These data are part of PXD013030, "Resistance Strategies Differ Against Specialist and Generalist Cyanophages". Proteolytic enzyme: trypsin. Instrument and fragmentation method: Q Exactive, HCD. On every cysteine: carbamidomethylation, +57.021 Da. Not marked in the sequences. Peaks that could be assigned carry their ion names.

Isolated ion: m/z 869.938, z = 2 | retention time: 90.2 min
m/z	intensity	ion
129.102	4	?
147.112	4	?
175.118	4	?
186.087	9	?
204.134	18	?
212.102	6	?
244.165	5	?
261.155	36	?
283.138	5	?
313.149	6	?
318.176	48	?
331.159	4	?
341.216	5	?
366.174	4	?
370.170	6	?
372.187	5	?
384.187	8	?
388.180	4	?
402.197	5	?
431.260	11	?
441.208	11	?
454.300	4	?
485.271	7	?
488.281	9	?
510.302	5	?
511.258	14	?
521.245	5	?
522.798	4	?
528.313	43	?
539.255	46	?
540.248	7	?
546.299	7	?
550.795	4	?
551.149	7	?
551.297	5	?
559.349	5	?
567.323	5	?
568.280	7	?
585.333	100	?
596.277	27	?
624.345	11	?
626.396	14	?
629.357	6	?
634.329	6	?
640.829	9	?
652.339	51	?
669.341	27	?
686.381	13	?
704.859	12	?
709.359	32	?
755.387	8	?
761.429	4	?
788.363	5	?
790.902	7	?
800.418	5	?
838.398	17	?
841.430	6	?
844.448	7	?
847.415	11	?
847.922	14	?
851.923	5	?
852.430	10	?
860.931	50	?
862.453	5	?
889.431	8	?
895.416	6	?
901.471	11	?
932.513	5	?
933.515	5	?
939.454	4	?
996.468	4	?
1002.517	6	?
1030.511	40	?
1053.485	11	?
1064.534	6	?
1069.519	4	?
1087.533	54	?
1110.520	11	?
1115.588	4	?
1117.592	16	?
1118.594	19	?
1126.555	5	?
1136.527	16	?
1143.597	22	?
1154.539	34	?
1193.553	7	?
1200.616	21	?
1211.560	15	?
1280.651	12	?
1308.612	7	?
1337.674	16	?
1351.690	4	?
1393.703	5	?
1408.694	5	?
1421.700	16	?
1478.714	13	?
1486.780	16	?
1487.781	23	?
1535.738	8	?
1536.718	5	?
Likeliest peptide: no confident match
Neutral mass: 1737.861 Da